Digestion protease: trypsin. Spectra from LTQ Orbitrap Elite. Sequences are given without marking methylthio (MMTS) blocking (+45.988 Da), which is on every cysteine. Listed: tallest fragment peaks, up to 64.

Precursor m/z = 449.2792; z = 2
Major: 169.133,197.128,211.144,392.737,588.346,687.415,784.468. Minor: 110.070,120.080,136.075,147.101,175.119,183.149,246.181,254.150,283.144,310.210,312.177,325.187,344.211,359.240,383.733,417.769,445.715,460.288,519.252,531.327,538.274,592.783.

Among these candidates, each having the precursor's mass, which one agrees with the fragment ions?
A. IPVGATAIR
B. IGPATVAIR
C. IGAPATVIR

A. How many b and y ions match? 11 for A, 4 for B and 3 for C.

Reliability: high
Interpreted peaks:
  169.133 internal PV-CO
  175.119 y1
  183.149 a2
  197.128 internal PV
  211.144 b2
  254.150 internal PVG
  310.210 b3
  325.187 internal PVGA
  344.211 y7 2+
  359.240 y3
  383.733 y8-H2O 2+
  392.737 y8 2+
  460.288 y4
  531.327 y5
  588.346 y6
  687.415 y7
  784.468 y8